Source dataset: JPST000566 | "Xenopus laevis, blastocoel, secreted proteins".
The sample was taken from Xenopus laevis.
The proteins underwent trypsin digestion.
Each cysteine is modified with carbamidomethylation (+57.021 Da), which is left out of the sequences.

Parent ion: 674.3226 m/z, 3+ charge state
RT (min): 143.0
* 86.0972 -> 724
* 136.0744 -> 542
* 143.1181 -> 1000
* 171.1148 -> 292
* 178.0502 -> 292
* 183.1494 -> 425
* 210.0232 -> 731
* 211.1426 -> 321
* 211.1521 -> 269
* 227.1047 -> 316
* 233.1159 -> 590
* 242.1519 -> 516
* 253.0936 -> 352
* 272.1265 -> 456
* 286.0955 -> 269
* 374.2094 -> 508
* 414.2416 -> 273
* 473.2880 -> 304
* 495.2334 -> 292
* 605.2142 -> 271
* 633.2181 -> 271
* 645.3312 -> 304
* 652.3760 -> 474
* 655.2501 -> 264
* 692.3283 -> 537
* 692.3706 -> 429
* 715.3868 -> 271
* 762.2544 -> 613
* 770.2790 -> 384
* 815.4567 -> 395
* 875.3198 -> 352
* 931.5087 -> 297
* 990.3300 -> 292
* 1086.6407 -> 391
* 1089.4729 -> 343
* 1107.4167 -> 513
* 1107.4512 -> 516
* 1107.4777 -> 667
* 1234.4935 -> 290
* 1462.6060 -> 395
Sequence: GIAAEPLYVGYCDHELDV
ID confidence: 0.90
Formula: C90H133N21O30S
Calculated mass: 2019.9248 Da
Mass error: +10.5 ppm
Explained intensity: 37%
Backbone bonds with an ion: 5 of 17
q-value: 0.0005
Residues the ladder does not order: G1-I2, A4-L7, Y8-V9, G10-L16, D17-V18
Assignments: a2 at 143.1181; imm. L/I at 86.0972; y2 at 233.1159; imm. Y at 136.0744; y9 at 1107.4512; b3 at 242.1519; internal PLY at 374.2094; b7 at 652.3760; internal AAE at 272.1265; internal PLYV at 473.2880; b2 at 171.1148; internal DHEL at 495.2334